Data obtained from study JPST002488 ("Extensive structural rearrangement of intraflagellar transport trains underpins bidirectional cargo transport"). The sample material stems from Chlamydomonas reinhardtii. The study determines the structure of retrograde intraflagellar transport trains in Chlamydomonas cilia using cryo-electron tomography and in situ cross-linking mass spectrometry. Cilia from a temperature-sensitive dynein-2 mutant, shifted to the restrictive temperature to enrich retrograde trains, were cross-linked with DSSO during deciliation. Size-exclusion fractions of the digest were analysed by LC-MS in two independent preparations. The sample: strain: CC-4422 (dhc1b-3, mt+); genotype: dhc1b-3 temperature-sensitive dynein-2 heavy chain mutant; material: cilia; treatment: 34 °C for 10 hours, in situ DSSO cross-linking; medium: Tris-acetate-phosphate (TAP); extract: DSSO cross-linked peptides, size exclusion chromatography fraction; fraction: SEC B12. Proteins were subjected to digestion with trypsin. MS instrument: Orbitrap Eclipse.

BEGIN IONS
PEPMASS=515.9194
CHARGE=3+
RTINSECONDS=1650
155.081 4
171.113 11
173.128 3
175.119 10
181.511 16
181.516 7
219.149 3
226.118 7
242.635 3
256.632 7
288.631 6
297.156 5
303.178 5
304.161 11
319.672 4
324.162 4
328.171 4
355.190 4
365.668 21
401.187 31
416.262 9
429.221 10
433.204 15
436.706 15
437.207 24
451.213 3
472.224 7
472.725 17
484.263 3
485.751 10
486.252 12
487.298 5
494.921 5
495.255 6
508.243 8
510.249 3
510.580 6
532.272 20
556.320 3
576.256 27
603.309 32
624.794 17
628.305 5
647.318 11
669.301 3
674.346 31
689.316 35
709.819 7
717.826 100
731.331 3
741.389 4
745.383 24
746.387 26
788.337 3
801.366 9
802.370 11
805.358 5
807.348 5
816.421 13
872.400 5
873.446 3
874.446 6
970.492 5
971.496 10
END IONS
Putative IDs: {"SRNAM[+15.9949]PGAAAAVEER": 0.99}
Monoisotopic mass: 1544.7365 Da | Bond coverage: 11 of 14 | Source protein: cGMP-dependent protein kinase (CPKG1, Q695H0) | Protein positions: 679-693 | Taxon: Chlamydomonas reinhardtii | Observed mass: 1544.736 Da | Order taken from the database: S1-A4
Ion assignments: 175.12 y1, 304.16 y2, 433.20 y3, 532.27 y4, 603.31 y5, 674.35 y6, 745.38 y7, 816.42 y8, 873.45 y9, 970.49 y10, 485.75 y10(2+), 429.22 b4, 576.26 b5, 288.63 b5(2+), 365.67 b7(2+), 801.37 b8, 401.19 b8(2+), 872.40 b9, 436.71 b9(2+), 472.22 b10(2+), 510.25 p-17(3+), 155.08 PG internal, 171.11 AV internal, 226.12 PGA internal, 297.16 PGAA internal